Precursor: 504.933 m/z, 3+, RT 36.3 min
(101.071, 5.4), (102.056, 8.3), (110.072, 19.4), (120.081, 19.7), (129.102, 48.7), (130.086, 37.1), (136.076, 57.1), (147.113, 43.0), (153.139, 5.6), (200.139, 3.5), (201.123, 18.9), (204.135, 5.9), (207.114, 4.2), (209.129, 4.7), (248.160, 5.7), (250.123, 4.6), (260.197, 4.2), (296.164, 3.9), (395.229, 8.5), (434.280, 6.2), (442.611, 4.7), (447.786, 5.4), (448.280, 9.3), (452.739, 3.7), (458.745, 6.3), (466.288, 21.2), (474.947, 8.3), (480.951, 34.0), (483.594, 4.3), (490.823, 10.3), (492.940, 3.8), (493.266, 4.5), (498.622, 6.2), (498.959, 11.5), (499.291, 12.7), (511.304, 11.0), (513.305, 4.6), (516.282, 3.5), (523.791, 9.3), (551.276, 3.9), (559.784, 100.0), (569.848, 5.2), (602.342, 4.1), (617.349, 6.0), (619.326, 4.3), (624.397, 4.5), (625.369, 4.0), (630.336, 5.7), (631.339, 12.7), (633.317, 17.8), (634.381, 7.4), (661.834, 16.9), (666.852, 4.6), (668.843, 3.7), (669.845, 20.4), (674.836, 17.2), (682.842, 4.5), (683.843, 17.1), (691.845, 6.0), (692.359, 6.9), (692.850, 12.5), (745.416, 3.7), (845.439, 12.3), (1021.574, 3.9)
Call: YERAVREVDFTK
Assignment confidence: probable, 90%
Theoretical neutral mass: 1511.7732 Da; Share of listed intensity explained: 52%; Backbone bonds with an ion: 5 of 11; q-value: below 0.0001; Organism: Mus musculus; Observed mass: 1511.777 Da; Order not shown by the fragments: Y1-V5, R6-E7, V8-D9
Explained peaks:
102.056	E immonium
120.081	F immonium
129.102	y1-H2O
130.086	y1-NH3
136.076	Y immonium
147.113	y1
248.160	y2
296.164	y5-H2O++
395.229	y3
452.739	b7++
493.266	b8-H2O++
523.791	y9-H2O++
551.276	b9-NH3++
559.784	b9++
619.326	b5
633.317	b10++
666.852	y11-NH3++
674.836	b11-H2O++
683.843	b11++

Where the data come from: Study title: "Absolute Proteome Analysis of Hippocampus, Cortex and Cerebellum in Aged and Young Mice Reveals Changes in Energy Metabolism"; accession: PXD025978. Taxonomy: Mus musculus. Recorded for this sample: strain: C57BL/10J; extract: SDS lysate, MED FASP LysC and trypsin digest. Proteolysis: trypsin. MS/MS on Q Exactive HF, fragmentation by HCD.